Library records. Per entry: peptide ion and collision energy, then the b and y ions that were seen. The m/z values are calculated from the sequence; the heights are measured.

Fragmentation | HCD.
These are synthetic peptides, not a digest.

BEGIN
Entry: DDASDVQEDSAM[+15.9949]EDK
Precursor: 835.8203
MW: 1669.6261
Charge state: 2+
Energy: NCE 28
# m/e | Rel. Int. | annotation
147.113 | 0.050 | y1
231.061 | 0.400 | b2
262.140 | 0.110 | y2
302.098 | 0.460 | b3
389.130 | 0.250 | b4
391.182 | 0.120 | y3
504.157 | 0.460 | b5
534.711 | 0.040 | y9++
538.218 | 0.170 | y4
584.245 | 0.050 | y10++
603.226 | 0.380 | b6
609.255 | 0.110 | y5
685.275 | 0.070 | y12++
696.287 | 0.240 | y6
720.793 | 0.060 | y13++
731.284 | 0.100 | b7
811.314 | 0.450 | y7
860.327 | 0.080 | b8
940.356 | 0.700 | y8
1068.415 | 1.000 | y9
1133.423 | 0.020 | b11
1167.483 | 0.300 | y10
1282.510 | 0.270 | y11
1369.542 | 0.150 | y12
1440.579 | 0.010 | y13
END

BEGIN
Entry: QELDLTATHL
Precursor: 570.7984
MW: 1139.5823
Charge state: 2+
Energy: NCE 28
# m/e | Rel. Int. | annotation
132.102 | 0.270 | y1
258.108 | 0.390 | b2
269.161 | 0.540 | y2
370.208 | 0.220 | y3
371.193 | 0.080 | b3
441.246 | 0.380 | y4
442.248 | 0.090 | y8++
505.251 | 0.170 | b9++
542.293 | 1.000 | y5
655.377 | 0.660 | y6
770.404 | 0.690 | y7
883.488 | 0.640 | y8
1012.531 | 0.090 | y9
END

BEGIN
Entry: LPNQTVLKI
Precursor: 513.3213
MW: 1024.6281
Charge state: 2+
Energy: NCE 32
# m/e | Rel. Int. | annotation
132.102 | 0.080 | y1
211.144 | 0.070 | b2
260.197 | 0.310 | y2
325.187 | 0.020 | b3
373.281 | 0.100 | y3
447.774 | 0.060 | b8++
453.246 | 0.050 | b4
456.779 | 1.000 | y8++
472.349 | 0.040 | y4
554.293 | 0.060 | b5
573.397 | 0.080 | y5
653.362 | 0.290 | b6
701.456 | 0.060 | y6
766.446 | 0.080 | b7
815.499 | 0.210 | y7
894.541 | 0.020 | b8
912.551 | 0.190 | y8
END

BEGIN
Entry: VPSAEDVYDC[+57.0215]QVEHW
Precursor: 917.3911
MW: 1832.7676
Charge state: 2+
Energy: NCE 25
# m/e | Rel. Int. | annotation
197.128 | 0.140 | b2
205.097 | 0.010 | y1
284.160 | 0.090 | b3
342.156 | 0.250 | y2
355.198 | 0.090 | b4
471.199 | 0.120 | y3
484.240 | 0.120 | b5
570.267 | 0.070 | y4
599.267 | 0.250 | b6
698.326 | 0.210 | y5
815.346 | 0.230 | b14++
819.330 | 0.020 | y13++
858.356 | 0.170 | y6
861.399 | 0.060 | b8
867.857 | 1.000 | y14++
973.383 | 0.220 | y7
976.426 | 0.090 | b9
1136.447 | 0.480 | y8
1235.515 | 0.150 | y9
1264.515 | 0.050 | b11
1350.542 | 0.170 | y10
1363.583 | 0.040 | b12
1479.584 | 0.110 | y11
1492.626 | 0.060 | b13
1550.622 | 0.050 | y12
1637.654 | 0.140 | y13
1734.706 | 0.020 | y14
END

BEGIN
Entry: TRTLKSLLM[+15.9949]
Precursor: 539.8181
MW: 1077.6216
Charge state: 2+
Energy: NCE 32
# m/e | Rel. Int. | annotation
166.053 | 1.000 | y1
279.137 | 0.804 | y2
344.211 | 0.109 | b6++
400.753 | 0.435 | b7++
457.295 | 0.348 | b8++
472.288 | 0.239 | b4
600.383 | 0.652 | b5
687.415 | 0.152 | b6
800.499 | 0.652 | b7
913.583 | 0.761 | b8
END

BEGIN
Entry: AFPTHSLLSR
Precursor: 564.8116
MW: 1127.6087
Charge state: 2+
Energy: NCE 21
# m/e | Rel. Int. | annotation
219.113 | 0.060 | b2
356.709 | 0.020 | y6++
455.759 | 1.000 | y8++
529.293 | 0.030 | y9++
554.272 | 0.010 | b5
575.351 | 0.030 | y5
712.410 | 0.030 | y6
813.458 | 0.020 | y7
910.510 | 0.120 | y8
END

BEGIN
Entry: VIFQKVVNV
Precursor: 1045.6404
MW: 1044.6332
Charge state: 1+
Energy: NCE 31
# m/e | Rel. Int. | annotation
213.160 | 0.330 | b2
232.129 | 0.020 | y2
331.198 | 0.010 | y3
360.228 | 0.180 | b3
488.287 | 0.230 | b4
558.361 | 0.160 | y5
616.382 | 0.290 | b5
686.420 | 0.030 | y6
715.450 | 1.000 | b6
814.519 | 0.380 | b7
833.488 | 0.050 | y7
928.561 | 0.070 | b8
946.572 | 0.010 | y8
END

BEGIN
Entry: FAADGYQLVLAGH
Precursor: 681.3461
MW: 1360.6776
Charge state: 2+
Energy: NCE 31
# m/e | Rel. Int. | annotation
156.077 | 0.290 | y1
213.098 | 0.320 | y2
219.113 | 1.000 | b2
284.135 | 0.370 | y3
290.150 | 0.160 | b3
397.219 | 0.520 | y4
405.177 | 0.110 | b4
496.288 | 0.270 | y5
609.372 | 0.220 | y6
625.262 | 0.020 | b6
737.430 | 0.140 | y7
753.320 | 0.010 | b7
866.404 | 0.010 | b8
900.494 | 0.070 | y8
957.515 | 0.140 | y9
1072.542 | 0.150 | y10
1143.579 | 0.170 | y11
1214.616 | 0.040 | y12
END

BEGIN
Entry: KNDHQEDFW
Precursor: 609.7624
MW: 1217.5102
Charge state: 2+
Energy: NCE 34
# m/e | Rel. Int. | annotation
205.097 | 1.000 | y1
243.145 | 0.030 | b2
248.119 | 0.030 | b4++
312.148 | 0.110 | b5++
352.166 | 0.370 | y2
358.172 | 0.080 | b3
376.670 | 0.160 | b6++
434.183 | 0.930 | b7++
495.231 | 0.310 | b4
507.717 | 0.140 | b8++
623.290 | 0.120 | b5
752.332 | 0.110 | b6
861.353 | 0.020 | y6
867.359 | 0.390 | b7
1014.428 | 0.210 | b8
1090.422 | 0.010 | y8
END

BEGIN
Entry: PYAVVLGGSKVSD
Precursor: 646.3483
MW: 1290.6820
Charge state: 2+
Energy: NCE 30
# m/e | Rel. Int. | annotation
134.045 | 0.040 | y1
221.077 | 0.120 | y2
261.123 | 0.500 | b2
320.145 | 0.030 | y3
332.160 | 1.000 | b3
431.229 | 0.710 | b4
448.240 | 0.070 | y4
486.779 | 0.020 | b10++
530.297 | 0.400 | b5
535.272 | 0.050 | y5
536.313 | 0.070 | b11++
579.830 | 0.040 | b12++
592.294 | 0.110 | y6
643.381 | 0.180 | b6
649.315 | 0.590 | y7
700.403 | 0.030 | b7
757.424 | 0.020 | b8
762.399 | 0.520 | y8
844.456 | 0.050 | b9
861.468 | 0.460 | y9
960.536 | 0.180 | y10
972.551 | 0.070 | b10
1031.573 | 0.270 | y11
1071.620 | 0.050 | b11
1194.636 | 0.080 | y12
END

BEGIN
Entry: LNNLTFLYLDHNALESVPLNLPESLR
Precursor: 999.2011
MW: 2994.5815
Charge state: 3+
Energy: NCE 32
# m/e | Rel. Int. | annotation
175.119 | 0.040 | y1
228.134 | 0.120 | b2
288.203 | 0.010 | y2
342.177 | 0.140 | b3
375.235 | 0.040 | y3
455.261 | 0.020 | b4
519.801 | 0.080 | y9++
601.330 | 0.180 | y5
714.414 | 0.040 | y6
765.391 | 0.030 | b13++
828.457 | 0.120 | y7
941.541 | 0.040 | y8
952.497 | 0.020 | y17++
979.525 | 0.010 | b8
1038.594 | 1.000 | y9
1137.663 | 0.030 | y10
1147.113 | 0.010 | y20++
1220.647 | 0.010 | y21++
1224.695 | 0.060 | y11
1271.171 | 0.030 | y22++
1344.695 | 0.010 | b11
1353.737 | 0.050 | y12
1354.700 | 0.030 | b24++
1458.738 | 0.010 | b12
1466.821 | 0.030 | y13
1529.775 | 0.010 | b13
1537.858 | 0.020 | y14
1958.002 | 0.010 | b17
END